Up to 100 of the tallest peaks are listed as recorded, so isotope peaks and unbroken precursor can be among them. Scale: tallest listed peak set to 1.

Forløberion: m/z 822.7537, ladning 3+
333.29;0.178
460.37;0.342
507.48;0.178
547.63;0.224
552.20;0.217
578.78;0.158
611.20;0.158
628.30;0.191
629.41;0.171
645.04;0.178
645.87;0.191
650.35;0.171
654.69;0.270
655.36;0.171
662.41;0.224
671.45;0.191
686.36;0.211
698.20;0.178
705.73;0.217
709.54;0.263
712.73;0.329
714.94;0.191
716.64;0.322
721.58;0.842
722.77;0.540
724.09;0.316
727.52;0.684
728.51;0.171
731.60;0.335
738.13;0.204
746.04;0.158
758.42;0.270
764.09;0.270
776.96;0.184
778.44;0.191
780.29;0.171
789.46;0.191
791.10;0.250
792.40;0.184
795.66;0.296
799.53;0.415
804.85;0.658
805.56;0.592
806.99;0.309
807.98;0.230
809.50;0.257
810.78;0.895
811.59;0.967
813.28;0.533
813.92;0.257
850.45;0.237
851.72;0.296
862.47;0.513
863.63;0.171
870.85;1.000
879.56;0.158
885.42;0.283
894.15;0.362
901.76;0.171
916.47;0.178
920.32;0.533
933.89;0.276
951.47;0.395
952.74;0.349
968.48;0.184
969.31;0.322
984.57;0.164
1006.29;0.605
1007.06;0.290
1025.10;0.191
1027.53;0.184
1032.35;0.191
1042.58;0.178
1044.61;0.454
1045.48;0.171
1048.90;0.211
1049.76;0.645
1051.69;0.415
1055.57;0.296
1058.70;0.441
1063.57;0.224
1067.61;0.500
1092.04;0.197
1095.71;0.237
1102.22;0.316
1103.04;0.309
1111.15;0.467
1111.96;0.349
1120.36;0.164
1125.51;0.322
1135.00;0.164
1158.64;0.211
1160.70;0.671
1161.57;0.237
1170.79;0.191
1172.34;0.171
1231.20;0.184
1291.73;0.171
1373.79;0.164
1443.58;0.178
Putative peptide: NMSPVVVDTTNPLFTSTTTVDVK
How sure: almost certain, 99%
Monoisotopic mass: 2465.2360 Da
Precursor mass error: +1.3 ppm
Backbone bonds with an ion: 11 of 22
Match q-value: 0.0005
Precursor neutral mass: 2465.239 Da
Stretches of unproven order: N1-S3, P4-V6, P12-F14, S16-T17, V20-V22
Identified fragments:
460.37,y(4)
662.41,y(6)
850.45,y(8)
951.47,y(9)
813.28,y(15)++
870.85,y(16)++
920.32,y(17)++
1067.61,y(20)++
333.29,b(3)
727.52,b(7)
1044.61,b(10)
1158.64,b(11)
758.42,b(14)++
1160.70,b(22)++
709.54,b(7)-H2O
1027.53,b(10)-NH3
894.15,b(17)-H2O++
628.30,b(6) or b(12)++
1102.22,b(21)-H2O++ or y(21)-H2O++
1111.15,y(21)++ or b(21)++
728.51,b(7) M+1
1045.48,b(10) M+1

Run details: Organisms in this study: Bathymodiolus thermophilus and Bathymodiolus azoricus. Conditions of this sample: material: gill tissue. Digestion: trypsin. Fragment masses are of low resolution, good to about 0.5 m/z.